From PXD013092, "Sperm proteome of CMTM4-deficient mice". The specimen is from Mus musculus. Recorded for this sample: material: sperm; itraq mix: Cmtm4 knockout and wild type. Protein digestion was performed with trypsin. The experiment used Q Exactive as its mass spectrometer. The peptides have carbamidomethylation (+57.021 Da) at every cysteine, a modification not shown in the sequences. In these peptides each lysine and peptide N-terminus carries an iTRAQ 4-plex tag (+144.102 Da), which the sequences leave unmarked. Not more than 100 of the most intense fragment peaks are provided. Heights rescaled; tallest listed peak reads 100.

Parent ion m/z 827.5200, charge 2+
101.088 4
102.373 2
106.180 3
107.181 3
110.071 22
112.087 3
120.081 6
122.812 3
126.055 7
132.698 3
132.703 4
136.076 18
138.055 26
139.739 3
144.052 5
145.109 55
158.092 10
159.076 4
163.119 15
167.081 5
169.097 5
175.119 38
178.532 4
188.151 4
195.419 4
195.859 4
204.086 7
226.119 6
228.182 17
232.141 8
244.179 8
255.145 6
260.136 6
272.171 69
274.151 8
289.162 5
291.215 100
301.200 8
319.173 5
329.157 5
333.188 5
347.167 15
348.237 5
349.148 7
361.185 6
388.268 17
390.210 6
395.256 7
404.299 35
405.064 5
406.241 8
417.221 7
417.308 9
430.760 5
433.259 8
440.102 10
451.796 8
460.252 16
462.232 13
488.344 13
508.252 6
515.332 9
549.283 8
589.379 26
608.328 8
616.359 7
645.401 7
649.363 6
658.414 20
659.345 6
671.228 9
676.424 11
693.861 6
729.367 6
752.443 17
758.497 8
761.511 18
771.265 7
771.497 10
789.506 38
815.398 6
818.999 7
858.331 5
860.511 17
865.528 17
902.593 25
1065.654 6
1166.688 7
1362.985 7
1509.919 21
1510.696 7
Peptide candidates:
#1 KASTLLYGQLK, 0.99
Mass error: +3.9 ppm
Matched intensity: 44%
Bonds covered: 8 of 10
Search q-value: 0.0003
Taxon: Mus musculus
Order taken from the database: S3-T4, G8-Q9
Ion assignments: 136.08 [Y immonium], 145.11 [tag ion], 291.22 [y1], 349.15 [int YGQ], 395.26 [b5(2+)], 404.30 [y2], 417.31 [b1], 451.80 [b6(2+)], 462.23 [int LYGQ], 488.34 [b2], 515.33 [y3-NH3], 589.38 [y4], 658.41 [b4-H2O], 676.42 [b4], 752.44 [y5], 761.51 [a5], 771.50 [b5-H2O], 789.51 [b5], 819.00 [prec-NH3(2+)], 865.53 [y6], 902.59 [b6], 1065.65 [b7], 1166.69 [y9]